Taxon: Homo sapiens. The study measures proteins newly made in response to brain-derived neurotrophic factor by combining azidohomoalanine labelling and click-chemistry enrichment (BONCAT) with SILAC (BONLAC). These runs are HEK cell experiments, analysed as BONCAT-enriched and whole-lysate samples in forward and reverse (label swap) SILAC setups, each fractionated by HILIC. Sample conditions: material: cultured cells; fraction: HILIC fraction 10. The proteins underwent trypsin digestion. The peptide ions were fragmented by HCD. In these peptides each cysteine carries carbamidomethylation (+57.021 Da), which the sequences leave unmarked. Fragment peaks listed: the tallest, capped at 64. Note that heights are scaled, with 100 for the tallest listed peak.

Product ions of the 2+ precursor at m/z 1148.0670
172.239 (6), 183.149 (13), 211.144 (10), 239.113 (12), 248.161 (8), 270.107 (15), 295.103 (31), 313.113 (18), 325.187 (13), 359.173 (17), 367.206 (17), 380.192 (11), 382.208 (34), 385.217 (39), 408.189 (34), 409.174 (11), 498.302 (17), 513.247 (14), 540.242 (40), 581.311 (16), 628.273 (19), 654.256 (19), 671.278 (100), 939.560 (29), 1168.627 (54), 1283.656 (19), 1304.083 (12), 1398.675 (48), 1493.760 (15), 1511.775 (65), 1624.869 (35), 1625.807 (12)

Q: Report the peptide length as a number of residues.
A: Peptide length = 21 residues.

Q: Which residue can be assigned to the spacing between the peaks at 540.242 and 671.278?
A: Gap: 131.036 | Match: methionine (M) | Residue mass: 131.040

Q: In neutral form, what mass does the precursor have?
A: Taking the proton mass 1.00728 off the m/z and then multiplying by 2 gives 2294.119 Da.

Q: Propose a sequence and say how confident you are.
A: [+43.0058]-DGPLNMILDDGGDLTNLIHTK
How sure: 0.99

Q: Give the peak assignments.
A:
248.161	y2
385.217	y3
498.302	y4
939.560	y8
1168.627	y11
1283.656	y12
1398.675	y13
1511.775	y14
1624.869	y15
313.113	b3
540.242	b5
671.278	b6
367.206	y3-H2O
1493.760	y14-H2O
295.103	b3-H2O
408.189	b4-H2O
654.256	b6-NH3
183.149	int(PL-CO)
211.144	int(PL)
239.113	int(HT)
325.187	int(PLN)
359.173	int(LNM)
382.208	int(GPLN)

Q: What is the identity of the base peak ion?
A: The m/z 671.278 peak is b6, meaning the first 6 residues (DGPLNM), charge 1+.